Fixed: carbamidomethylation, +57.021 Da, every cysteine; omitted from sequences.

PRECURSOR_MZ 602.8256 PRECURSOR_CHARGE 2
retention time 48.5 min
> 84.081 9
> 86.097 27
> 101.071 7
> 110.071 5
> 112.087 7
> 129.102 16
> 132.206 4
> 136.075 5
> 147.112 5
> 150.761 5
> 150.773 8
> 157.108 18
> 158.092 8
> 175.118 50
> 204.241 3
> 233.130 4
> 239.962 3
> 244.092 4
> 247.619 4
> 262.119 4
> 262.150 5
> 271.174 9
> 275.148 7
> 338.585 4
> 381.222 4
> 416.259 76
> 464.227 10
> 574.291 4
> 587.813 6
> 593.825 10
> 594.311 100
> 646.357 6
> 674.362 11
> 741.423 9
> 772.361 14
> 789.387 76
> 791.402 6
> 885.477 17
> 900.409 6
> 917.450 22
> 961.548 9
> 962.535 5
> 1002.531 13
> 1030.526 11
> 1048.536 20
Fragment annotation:
ion	m/z
y1 +R	175.12
y3 +QI	416.26
y6 +PID	741.42
y8 +GS	885.48
y9 +Y	1048.54
b4	464.23
b6 +PI	674.36
b7 +D	789.39
b8 +Q	917.45
b9 +I	1030.53
y1-H2O	157.11
y1-NH3	158.09
y2-NH3	271.17
b7-NH3	772.36
b8-NH3	900.41
a9	1002.53
precursor-H2O 2+	593.83
precursor-NH3 2+	594.31
int(DQ)	244.09
imm L/I	86.10
imm Q	101.07
imm R-NH3	112.09
imm Y	136.08
Likeliest peptide: RYGSPIDQIR (0.99)
Modifications: none; Chemical formula: C52H85N17O16; Precursor mass error: +0.5 ppm; Explained intensity: 81%; Backbone bonds with an ion: 7 of 9; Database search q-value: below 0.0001; Source protein: Spore cortex lytic enzyme (BATR1942_00375, A0ABN3Z4V8); Position in protein: 18-27

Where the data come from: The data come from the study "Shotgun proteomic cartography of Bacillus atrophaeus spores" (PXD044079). The sample was taken from Bacillus atrophaeus ATCC 9372. Peptides were produced with trypsin as the protease. Instrument of acquisition: Q Exactive HF.